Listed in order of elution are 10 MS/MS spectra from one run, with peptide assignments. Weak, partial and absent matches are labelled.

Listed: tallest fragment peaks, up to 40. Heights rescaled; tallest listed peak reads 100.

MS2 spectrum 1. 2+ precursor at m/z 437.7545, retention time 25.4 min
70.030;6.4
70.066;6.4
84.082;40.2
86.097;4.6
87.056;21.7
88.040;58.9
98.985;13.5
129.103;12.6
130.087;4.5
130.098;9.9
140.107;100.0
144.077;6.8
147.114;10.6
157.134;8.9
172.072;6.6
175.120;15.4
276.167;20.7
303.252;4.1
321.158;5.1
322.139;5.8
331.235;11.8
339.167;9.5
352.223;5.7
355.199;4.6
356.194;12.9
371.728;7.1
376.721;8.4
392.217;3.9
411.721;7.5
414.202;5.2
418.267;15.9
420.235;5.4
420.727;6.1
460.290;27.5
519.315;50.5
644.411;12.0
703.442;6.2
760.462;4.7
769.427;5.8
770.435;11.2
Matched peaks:
147.114  y1 +K
331.235  y2 +K(prop)
418.267  y3 +S
519.315  y4 +T
703.442  y5 +K(prop)
352.223  y5²⁺
760.462  y6 +G
172.072  b2 +NG
356.194  b3 +K(prop)
129.103  y1-H2O
130.087  y1-NH3
371.728  y6-H2O²⁺
339.167  b3-NH3
87.056  a1
144.077  a2
84.082  immonium K-NH3
Best match: NGK(prop)TSK(prop)K
Match confidence: 0.90
Alternative assignments: none
Elemental formula: C37H67N11O13 | Precursor error: +2.8 ppm | Cleavages seen: 6 of 6 | Source protein: Peptidyl-prolyl cis-trans isomerase A (PPIA, P62937) | Location: 149-155

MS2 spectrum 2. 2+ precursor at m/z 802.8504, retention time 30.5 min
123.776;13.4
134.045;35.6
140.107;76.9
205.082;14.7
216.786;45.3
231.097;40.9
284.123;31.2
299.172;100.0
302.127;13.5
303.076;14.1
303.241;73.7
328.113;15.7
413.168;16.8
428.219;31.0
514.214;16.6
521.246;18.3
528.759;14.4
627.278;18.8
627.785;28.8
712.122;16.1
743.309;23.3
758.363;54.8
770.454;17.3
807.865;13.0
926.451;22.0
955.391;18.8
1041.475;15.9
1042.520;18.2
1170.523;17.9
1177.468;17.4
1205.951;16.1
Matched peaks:
134.045  y1 +D
205.082  y2 +A
1177.468  y11
299.172  b2 +NK(prop)
428.219  b3 +E
758.363  b6 +SKD
926.451  b8 +PA
1041.475  b9 +D
521.246  b9²⁺
1170.523  b10 +E
627.278  b11-H2O²⁺
627.785  b11-NH3²⁺
231.097  ET internal
284.123  DPA internal
413.168  PADE internal
514.214  PADET internal
Best match: NK(prop)ESKDPADETEAD
Match confidence: 0.85
Alternative assignments: something else - 0.15
Elemental formula: C64H101N17O31 | Precursor error: +0.8 ppm | Cleavages seen: 8 of 13 | Source protein: Stathmin (STMN1, P16949) | Location: 136-149

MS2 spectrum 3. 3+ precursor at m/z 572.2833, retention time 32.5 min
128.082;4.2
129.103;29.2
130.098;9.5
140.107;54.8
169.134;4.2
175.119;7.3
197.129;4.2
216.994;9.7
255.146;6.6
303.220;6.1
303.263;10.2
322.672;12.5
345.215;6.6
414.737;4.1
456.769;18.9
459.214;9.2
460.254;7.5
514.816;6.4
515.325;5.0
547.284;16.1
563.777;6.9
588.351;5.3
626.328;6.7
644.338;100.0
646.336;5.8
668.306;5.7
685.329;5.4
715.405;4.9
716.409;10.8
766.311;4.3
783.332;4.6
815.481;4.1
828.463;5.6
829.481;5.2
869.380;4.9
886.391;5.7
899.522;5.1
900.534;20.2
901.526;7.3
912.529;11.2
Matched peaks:
175.119  y1 +R
460.254  y4 +STP
547.284  y5 +S
644.338  y6 +P
322.672  y6²⁺
828.463  y7 +K(prop)
414.737  y7²⁺
685.329  b6
255.146  y2-NH3
626.328  y6-H2O
668.306  b6-NH3
783.332  b7-NH3
869.380  b8-H2O
Best match: SNQNGK(prop)DSK(prop)PSSTPR
Match confidence: 0.40
Alternative assignments: something else - 0.60

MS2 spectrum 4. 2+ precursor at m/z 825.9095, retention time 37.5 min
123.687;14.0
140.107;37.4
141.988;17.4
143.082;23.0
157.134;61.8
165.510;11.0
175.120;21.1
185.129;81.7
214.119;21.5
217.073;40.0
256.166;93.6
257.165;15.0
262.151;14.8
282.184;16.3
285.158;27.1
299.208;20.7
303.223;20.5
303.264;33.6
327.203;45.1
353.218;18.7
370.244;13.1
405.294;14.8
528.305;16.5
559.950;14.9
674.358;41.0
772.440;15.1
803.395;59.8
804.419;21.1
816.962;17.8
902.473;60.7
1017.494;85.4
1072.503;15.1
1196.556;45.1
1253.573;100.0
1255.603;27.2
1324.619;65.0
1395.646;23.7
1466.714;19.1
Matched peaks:
175.120  y1 +R
262.151  y2 +S
1196.556  y9
1253.573  y10 +G
1324.619  y11 +A
1395.646  y12 +A
1466.714  y13 +A
185.129  b2 +AL
256.166  b3 +A
327.203  b4 +A
157.134  a2
299.208  a4
143.082  AA internal
214.119  AAA internal
Best match: ALAAAGYDVEK(lac)NNSR
Match confidence: 0.70
Alternative assignments: something else - 0.30

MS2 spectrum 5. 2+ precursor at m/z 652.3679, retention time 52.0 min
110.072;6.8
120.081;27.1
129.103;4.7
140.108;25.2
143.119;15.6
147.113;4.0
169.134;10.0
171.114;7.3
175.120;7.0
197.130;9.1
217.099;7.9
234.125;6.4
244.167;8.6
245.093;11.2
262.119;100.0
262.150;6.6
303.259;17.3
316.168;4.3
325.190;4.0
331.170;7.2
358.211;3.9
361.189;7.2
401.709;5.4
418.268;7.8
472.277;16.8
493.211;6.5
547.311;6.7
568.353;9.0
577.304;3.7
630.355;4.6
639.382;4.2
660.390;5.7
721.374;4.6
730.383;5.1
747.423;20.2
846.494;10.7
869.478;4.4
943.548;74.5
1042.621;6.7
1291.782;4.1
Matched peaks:
147.113  y1 +K
418.268  y3 +SK(prop)
547.311  y4 +E
660.390  y5 +L
747.423  y6 +S
846.494  y7 +V
943.548  y8 +P
472.277  y8²⁺
1042.621  y9 +V
262.119  b2 +FN
361.189  b3 +V
129.103  y1-H2O
245.093  b2-NH3
234.125  a2
169.134  VP-CO internal
197.130  VP internal
120.081  immonium F
Best match: FNVPVSLESK(prop)K
Match confidence: 0.90
Alternative assignments: none
Elemental formula: C60H98N14O18 | Precursor error: +2.2 ppm | Cleavages seen: 8 of 10 | Source protein: SAP domain-containing ribonucleoprotein (SARNP, P82979) | Location: 110-120

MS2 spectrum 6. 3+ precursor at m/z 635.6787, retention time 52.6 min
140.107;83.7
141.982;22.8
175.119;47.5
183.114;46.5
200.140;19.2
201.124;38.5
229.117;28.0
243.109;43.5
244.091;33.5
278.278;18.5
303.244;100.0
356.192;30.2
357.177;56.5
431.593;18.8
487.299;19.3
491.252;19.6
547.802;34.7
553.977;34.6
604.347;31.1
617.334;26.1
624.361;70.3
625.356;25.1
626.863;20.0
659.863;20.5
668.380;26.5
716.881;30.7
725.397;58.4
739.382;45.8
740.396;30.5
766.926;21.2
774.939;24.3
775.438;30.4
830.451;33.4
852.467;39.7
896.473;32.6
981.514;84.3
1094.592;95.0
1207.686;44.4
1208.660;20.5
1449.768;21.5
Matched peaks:
175.119  y1 +R
487.299  y3 +QK(prop)
624.361  y4 +H
739.382  y5 +D
852.467  y6 +L
981.514  y7 +E
491.252  y7²⁺
1094.592  y8 +L
547.802  y8²⁺
1207.686  y9 +L
604.347  y9²⁺
668.380  y10²⁺ +Q
1449.768  y11 +N
725.397  y11²⁺
774.939  y12²⁺ +V
896.473  y14²⁺ +DQ
229.117  b2 +ID
357.177  b3 +Q
659.863  y10-NH3²⁺
716.881  y11-NH3²⁺
830.451  y13-NH3²⁺
201.124  a2
243.109  NQ internal
244.091  DQ internal
356.192  NQL internal
775.438  y12²⁺+i
Best match: IDQVNQLLELDHQK(prop)R
Match confidence: 0.85
Alternative assignments: something else - 0.15
Elemental formula: C82H137N25O27 | Precursor error: +1.4 ppm | Cleavages seen: 13 of 14 | Source protein: COP9 signalosome complex subunit 2 (COPS2, P61201) | Location: 402-416

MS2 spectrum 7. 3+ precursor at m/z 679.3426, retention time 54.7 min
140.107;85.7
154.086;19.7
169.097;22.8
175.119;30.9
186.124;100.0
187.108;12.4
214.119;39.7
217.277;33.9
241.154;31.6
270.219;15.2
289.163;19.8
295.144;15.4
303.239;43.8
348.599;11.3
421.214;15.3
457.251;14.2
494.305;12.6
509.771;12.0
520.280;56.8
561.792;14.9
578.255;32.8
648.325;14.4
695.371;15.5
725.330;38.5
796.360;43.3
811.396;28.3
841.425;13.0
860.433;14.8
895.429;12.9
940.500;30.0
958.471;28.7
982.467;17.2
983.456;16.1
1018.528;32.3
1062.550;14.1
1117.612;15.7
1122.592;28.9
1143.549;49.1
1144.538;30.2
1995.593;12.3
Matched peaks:
175.119  y1 +R
289.163  y2 +N
578.255  y5 +SSD
725.330  y6 +F
796.360  y7 +A
895.429  y8 +V
982.467  y9 +S
841.425  b7
421.214  b7²⁺
940.500  b8 +V
1122.592  b10-H2O
Best match: FVGHTK(prop)DVLSVAFSSDNR selected as M+1
Match confidence: 0.90
Alternative assignments: none
Elemental formula: C90H139N25O29 | Cleavages seen: 9 of 17 | Source protein: Small ribosomal subunit protein RACK1 (RACK1, P63244) | Location: 101-118

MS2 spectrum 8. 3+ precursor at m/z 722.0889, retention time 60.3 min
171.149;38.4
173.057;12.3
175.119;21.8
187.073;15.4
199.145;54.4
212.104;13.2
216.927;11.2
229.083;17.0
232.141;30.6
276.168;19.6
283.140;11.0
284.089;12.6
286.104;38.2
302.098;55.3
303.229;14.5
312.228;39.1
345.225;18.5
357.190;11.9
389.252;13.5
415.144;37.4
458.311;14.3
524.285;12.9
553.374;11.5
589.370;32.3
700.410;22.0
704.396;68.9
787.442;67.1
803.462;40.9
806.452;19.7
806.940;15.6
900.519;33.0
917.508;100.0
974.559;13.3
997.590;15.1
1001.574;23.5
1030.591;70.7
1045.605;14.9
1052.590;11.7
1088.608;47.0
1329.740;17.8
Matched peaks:
175.119  y1 +R
232.141  y2 +G
345.225  y3 +L
458.311  y4 +L
700.410  y6 +NQ
787.442  y7 +S
900.519  y8 +L
1001.574  y9 +T
1088.608  y10 +S
1329.740  y12 +GK(prop)
806.452  y15²⁺ +PNA
199.145  b2 +VV
312.228  b3 +L
553.374  b6 +LGA
974.559  y19-H2O²⁺
171.149  a2
212.104  PN internal
283.140  APN internal
524.285  PNAGK(prop) internal
Best match: VVLLGAPNAGK(prop)STLSNQLLGR
Match confidence: 0.90
Alternative assignments: none
Elemental formula: C95H166N28O29 | Precursor error: +3.4 ppm | Cleavages seen: 13 of 20 | Source protein: GTPase Era, mitochondrial (ERAL1, O75616) | Location: 116-136

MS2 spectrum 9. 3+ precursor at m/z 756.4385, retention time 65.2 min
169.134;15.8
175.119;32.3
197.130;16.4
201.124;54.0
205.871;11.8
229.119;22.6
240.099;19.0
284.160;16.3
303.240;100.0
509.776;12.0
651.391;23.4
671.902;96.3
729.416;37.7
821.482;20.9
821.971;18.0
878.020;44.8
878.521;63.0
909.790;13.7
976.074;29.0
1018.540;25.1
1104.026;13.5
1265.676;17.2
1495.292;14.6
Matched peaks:
175.119  y1 +R
671.902  y13²⁺
729.416  y14²⁺ +D
821.482  y15²⁺ +K(prop)
878.020  y16²⁺ +L
976.074  y18²⁺ +PV
229.119  b2 +DI
201.124  a2
169.134  PV-CO internal
197.130  PV internal
284.160  SPV internal
878.521  y16²⁺+i
Best match: DISPVLK(prop)DPASFRAAIGLLAR selected as M+1
Match confidence: 0.40
Alternative assignments: something else - 0.60

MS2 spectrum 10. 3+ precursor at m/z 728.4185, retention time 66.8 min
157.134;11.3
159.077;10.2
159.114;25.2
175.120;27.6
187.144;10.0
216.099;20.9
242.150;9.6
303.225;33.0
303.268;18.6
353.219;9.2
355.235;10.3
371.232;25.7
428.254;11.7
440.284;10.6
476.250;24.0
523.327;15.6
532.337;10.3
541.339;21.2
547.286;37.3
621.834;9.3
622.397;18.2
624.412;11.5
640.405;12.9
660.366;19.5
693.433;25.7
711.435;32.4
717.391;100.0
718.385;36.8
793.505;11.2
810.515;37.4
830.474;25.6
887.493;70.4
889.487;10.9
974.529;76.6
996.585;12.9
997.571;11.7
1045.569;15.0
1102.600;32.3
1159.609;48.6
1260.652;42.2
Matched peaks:
175.120  y1 +R
476.250  y4 +TAE
547.286  y5 +A
660.366  y6 +L
717.391  y7 +G
830.474  y8 +L
887.493  y9 +G
974.529  y10 +S
1045.569  y11 +A
1102.600  y12 +G
1159.609  y13 +G
1260.652  y14 +T
371.232  b3 +SVK(prop)
428.254  b4 +G
541.339  b5 +L
640.405  b6 +V
711.435  b7 +A
810.515  b8 +V
621.834  y14-H2O²⁺
353.219  b3-H2O
523.327  b5-H2O
622.397  b6-H2O
693.433  b7-H2O
532.337  b11-H2O²⁺
159.114  a2
159.077  TG internal
216.099  TGG internal
242.150  K(prop)G internal
355.235  K(prop)GL internal
Best match: SVK(prop)GLVAVITGGASGLGLATAER
Match confidence: 0.90
Alternative assignments: none
Elemental formula: C95H167N27O31 | Precursor error: +0.7 ppm | Cleavages seen: 18 of 22 | Source protein: 3-hydroxyacyl-CoA dehydrogenase type-2 (HSD17B10, Q99714) | Location: 7-29

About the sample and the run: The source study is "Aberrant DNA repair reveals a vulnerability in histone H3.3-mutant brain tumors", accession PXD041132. The sample originates from Homo sapiens. Total extracts run on SDS-PAGE; histone and SNAP-H3.3 bands excised, propionylated, trypsin digested, C8 StageTip cleaned; C18 nanoLC 50-min gradient, Q Exactive HF DDA top10. Experimental condition: run type: blank. Digestion protease: trypsin. Acquisition details: instrument Q Exactive HF, fragmentation HCD.